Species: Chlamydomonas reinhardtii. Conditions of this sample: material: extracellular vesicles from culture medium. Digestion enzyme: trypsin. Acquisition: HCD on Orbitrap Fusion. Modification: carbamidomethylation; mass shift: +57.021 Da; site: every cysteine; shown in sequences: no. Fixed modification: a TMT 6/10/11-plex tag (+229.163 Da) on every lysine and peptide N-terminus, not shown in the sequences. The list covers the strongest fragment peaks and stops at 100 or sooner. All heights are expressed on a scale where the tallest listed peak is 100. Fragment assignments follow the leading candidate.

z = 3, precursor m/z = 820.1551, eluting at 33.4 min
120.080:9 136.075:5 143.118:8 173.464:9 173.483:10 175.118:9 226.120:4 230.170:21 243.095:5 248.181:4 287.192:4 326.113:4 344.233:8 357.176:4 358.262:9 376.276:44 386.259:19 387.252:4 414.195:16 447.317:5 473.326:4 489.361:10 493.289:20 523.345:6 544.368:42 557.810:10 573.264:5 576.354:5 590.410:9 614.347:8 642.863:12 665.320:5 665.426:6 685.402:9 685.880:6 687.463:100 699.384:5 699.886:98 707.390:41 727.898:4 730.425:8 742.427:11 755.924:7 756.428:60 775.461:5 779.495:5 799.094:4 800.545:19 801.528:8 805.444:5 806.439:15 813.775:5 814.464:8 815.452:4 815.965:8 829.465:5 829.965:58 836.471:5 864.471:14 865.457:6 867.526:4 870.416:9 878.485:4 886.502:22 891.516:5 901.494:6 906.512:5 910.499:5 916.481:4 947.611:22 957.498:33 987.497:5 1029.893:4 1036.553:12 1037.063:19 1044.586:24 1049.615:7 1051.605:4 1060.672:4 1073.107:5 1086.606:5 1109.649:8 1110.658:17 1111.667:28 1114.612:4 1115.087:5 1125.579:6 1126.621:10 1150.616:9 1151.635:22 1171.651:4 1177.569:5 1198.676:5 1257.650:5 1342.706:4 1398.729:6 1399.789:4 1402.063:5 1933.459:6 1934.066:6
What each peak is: 120.080 immonium F | 230.170 tag ion | 287.192 y3-NH3(2+) | 344.233 y4(2+) | 358.262 y1-H2O | 376.276 y1 | 387.252 b3(2+) | 414.195 internal ELGN | 489.361 y2 | 493.289 b5(2+) | 557.810 b6(2+) | 590.410 y3 | 614.347 b7(2+) | 642.863 b8(2+) | 687.463 y4 | 699.886 b9(2+) | 756.428 b10(2+) | 800.545 y5 | 829.965 b11(2+) | 886.502 b12(2+) | 947.611 y6 | 1114.612 b6
Peptide call: DKAPDELGNIFLPTIK
Certainty: 0.99
Not ruled out: nothing close
Modified residues: only the fixed ones; Elemental formula: C105[13C]12H191N22[15N]3O31; Monoisotopic mass: 2457.4451 Da; Matched intensity: 46%; Species: Chlamydomonas reinhardtii; Neutral mass: 2457.443 Da; Order taken from the database: D1-A3, P4-D5